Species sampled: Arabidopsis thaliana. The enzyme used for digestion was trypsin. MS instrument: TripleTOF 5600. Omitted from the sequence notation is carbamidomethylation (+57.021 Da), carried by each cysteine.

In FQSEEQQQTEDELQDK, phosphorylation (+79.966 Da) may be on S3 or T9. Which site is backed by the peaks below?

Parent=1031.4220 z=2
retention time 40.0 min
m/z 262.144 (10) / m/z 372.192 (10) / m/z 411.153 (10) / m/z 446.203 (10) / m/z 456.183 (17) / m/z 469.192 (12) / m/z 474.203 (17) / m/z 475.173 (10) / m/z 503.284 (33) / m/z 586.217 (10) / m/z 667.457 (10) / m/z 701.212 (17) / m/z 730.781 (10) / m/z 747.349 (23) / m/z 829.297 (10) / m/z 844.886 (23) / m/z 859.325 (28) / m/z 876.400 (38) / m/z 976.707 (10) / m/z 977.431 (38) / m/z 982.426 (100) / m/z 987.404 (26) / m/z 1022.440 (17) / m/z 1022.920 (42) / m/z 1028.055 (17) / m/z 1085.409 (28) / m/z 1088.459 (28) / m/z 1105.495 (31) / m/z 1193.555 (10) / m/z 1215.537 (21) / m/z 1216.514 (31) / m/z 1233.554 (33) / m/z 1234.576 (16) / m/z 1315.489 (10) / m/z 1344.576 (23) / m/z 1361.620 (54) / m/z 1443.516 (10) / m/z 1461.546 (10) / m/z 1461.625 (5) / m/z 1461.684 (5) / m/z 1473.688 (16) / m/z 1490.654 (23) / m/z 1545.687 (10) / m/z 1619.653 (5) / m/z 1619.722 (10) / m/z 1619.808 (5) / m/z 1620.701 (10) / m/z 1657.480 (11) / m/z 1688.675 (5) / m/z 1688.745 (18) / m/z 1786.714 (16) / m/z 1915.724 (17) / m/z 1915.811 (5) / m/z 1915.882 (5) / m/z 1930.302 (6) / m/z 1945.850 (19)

S3, not T9, is consistent with y8+ at 977.431, y10+ at 1233.554 and y11+ at 1361.620. Modification site S3, peptide FQS[Phospho]EEQQQTEDELQDK.

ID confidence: firm, 99%
Peaks accounted for:
ion	m/z
y2+	262.144
y3-H2O+	372.192
b4-H3PO4+	474.203
y4+	503.284
b5+	701.212
y6+	747.349
y7+	876.400
y8+	977.431
precursor-H3PO4++	982.426
b8-H3PO4+	987.404
precursor-NH3++	1022.920
b8+	1085.409
b9-H3PO4+	1088.459
y9+	1105.495
y10-H2O+	1215.537
y10-NH3+	1216.514
y10+	1233.554
b10+	1315.489
y11-NH3+	1344.576
y11+	1361.620
y12+	1490.654
y13+	1619.722
y14-H3PO4+	1688.745
y14+	1786.714
b15+	1915.724